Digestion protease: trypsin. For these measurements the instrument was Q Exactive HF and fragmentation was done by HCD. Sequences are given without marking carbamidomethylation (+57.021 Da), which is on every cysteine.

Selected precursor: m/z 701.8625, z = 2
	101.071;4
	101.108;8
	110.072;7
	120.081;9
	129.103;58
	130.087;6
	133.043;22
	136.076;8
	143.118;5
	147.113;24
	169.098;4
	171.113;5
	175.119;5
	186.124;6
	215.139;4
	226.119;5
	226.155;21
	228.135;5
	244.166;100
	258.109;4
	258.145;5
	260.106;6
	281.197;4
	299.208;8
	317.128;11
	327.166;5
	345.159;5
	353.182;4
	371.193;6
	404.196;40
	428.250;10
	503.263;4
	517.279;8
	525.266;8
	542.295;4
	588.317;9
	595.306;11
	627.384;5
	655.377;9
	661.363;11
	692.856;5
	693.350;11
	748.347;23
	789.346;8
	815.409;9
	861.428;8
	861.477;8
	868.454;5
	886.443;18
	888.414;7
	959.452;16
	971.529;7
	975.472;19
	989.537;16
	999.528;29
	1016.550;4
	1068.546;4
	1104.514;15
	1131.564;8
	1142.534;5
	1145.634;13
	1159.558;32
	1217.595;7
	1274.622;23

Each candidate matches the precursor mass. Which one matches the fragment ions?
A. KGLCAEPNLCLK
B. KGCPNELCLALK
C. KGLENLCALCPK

C, sequence KGLENLCALCPK.

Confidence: 99%
Annotation: 147.113 y1, 244.166 y2, 404.196 y3, 517.279 y4, 588.317 y5, 748.347 y6, 861.428 y7, 975.472 y8, 1104.514 y9, 1217.595 y10, 1274.622 y11, 186.124 b2, 299.208 b3, 428.250 b4, 542.295 b5, 655.377 b6, 815.409 b7, 886.443 b8, 999.528 b9, 1159.558 b10, 129.103 y1-H2O, 130.087 y1-NH3, 226.155 y2-H2O, 169.098 b2-NH3, 281.197 b3-H2O, 525.266 b5-NH3, 1142.534 b10-NH3, 101.108 a1, 627.384 a6, 971.529 a9, 1131.564 a10, 692.856 precursor-H2O++, 693.350 precursor-NH3++, 143.118 internal GL-CO, 171.113 internal GL, 228.135 internal NL, 345.159 internal LCA, 133.043 immonium C(cam)